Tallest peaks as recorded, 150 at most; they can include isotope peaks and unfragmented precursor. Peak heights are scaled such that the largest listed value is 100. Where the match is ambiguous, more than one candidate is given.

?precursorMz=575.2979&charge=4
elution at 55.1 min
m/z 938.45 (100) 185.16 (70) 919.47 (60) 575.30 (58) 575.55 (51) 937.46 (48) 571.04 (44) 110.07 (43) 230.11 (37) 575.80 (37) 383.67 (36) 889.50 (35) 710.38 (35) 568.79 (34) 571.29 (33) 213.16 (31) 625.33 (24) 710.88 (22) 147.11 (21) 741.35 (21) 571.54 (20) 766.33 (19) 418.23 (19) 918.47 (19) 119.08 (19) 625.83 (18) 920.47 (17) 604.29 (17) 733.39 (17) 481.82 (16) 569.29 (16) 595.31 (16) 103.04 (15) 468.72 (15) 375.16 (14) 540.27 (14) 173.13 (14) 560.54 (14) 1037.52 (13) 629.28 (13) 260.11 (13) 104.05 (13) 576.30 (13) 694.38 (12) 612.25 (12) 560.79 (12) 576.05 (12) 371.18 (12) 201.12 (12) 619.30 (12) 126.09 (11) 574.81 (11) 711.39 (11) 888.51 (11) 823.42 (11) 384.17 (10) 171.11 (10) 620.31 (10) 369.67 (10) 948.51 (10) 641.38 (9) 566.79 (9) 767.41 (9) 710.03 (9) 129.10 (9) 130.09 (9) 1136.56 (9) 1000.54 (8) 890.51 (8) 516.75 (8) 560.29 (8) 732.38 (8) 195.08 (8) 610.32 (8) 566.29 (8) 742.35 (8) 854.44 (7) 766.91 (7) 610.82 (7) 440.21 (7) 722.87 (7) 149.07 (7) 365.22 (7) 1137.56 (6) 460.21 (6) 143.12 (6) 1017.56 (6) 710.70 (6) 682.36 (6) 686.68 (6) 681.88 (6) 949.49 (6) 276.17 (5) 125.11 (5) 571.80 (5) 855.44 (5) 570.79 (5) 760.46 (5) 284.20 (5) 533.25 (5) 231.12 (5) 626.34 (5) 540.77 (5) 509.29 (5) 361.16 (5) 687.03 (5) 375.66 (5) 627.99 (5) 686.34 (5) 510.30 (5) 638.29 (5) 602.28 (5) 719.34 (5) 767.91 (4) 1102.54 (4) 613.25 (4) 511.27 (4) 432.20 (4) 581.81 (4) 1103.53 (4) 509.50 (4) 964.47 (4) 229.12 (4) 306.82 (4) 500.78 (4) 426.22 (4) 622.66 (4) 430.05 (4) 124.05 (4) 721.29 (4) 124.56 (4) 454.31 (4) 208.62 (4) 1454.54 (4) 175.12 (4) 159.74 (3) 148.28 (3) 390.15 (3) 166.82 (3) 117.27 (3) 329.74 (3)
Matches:
1. (ac)-KAEEEHLGILGPQLHADVGDK - 99%
Elemental formula: C100H160N28O34; Calculated monoisotopic mass: 2297.1652 Da; Mass error: -1.2 ppm; Matched intensity: 48%; Backbone bonds with an ion: 15 of 20; Protein: Ceruloplasmin (CP, P00450)
Ions assigned:
* 147.11 = y1
* 418.23 = y4
* 533.25 = y5
* 604.29 = y6
* 741.35 = y7
* 371.18 = y7²⁺
* 854.44 = y8
* 540.27 = y10²⁺
* 1136.56 = y11
* 568.79 = y11²⁺
* 625.33 = y12²⁺
* 681.88 = y13²⁺
* 710.38 = y14²⁺
* 766.91 = y15²⁺
* 686.34 = y19³⁺
* 710.03 = y20³⁺
* 171.11 = b1
* 629.28 = b5
* 766.33 = b6
* 383.67 = b6²⁺
* 440.21 = b7²⁺
* 468.72 = b8²⁺
* 581.81 = b10²⁺
* 610.32 = b11²⁺
* 722.87 = b13²⁺
* 129.10 = y1-H2O
* 130.09 = y1-NH3
* 964.47 = y9-H2O
* 612.25 = b5-NH3
* 375.16 = b6-NH3²⁺
* 460.21 = b8-NH3²⁺
* 516.75 = b9-NH3²⁺
* 143.12 = a1
* 570.79 = precursor-H2O⁴⁺
* 571.04 = precursor-NH3⁴⁺
* 575.30 = precursor⁴⁺
* 284.20 = internal-LGI
* 110.07 = imm(H)
* 375.66 = b6-NH3²⁺+i
* 384.17 = b6²⁺+i
* 540.77 = y10²⁺+i
* 569.29 = y11²⁺+i
* 571.29 = precursor-NH3⁴⁺+i
* 571.54 = precursor-NH3⁴⁺+2i
* 571.80 = precursor-NH3⁴⁺+3i
* 575.55 = precursor⁴⁺+i
* 575.80 = precursor⁴⁺+2i
* 576.05 = precursor⁴⁺+3i
* 610.82 = b11²⁺+i
* 613.25 = b5-NH3+i
* 625.83 = y12²⁺+i
* 626.34 = y12²⁺+2i
* 710.88 = y14²⁺+i
* 711.39 = y14²⁺+2i
* 742.35 = y7+i
* 767.41 = y15²⁺+i
* 767.91 = y15²⁺+2i
* 855.44 = y8+i
* 1137.56 = y11+i

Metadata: Organism(s): Homo sapiens. Digestion was done with trypsin. Fragmentation = HCD.